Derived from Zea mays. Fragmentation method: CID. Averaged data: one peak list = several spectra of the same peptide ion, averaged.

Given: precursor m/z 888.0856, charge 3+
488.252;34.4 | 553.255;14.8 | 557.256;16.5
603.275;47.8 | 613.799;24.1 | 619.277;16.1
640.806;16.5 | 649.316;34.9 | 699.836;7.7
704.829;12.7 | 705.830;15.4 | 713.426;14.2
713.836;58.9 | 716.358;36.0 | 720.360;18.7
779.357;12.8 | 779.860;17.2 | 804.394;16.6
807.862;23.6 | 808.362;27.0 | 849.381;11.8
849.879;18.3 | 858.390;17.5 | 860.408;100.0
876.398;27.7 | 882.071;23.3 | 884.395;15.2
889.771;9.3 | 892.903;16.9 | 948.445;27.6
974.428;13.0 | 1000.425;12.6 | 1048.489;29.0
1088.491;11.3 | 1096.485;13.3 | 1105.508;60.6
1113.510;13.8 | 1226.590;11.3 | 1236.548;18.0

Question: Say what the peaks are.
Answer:
mz,ion
488.252,y4
603.275,y5
716.358,y6
860.408,y8
1048.489,y10
1105.508,y11
553.255,y11^2
1236.548,y12
1000.425,b8
1113.510,b9
557.256,b9^2
1226.590,b10
613.799,b10^2
649.316,b11^2
713.836,b12^2
779.357,b13^2
807.862,b14^2
858.390,b15^2
1088.491,y11-17
1096.485,b9-17
640.806,b11-17^2
704.829,b12-18^2
849.381,b15-18^2
849.879,b15-17^2
892.903,b16-18^2
882.071,precursor-18^3
779.860,b13^2 iso1
808.362,b14^2 iso1

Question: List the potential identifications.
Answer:
1. QPEHVMMFLLAEMGTSGSLDGQQR (0.99)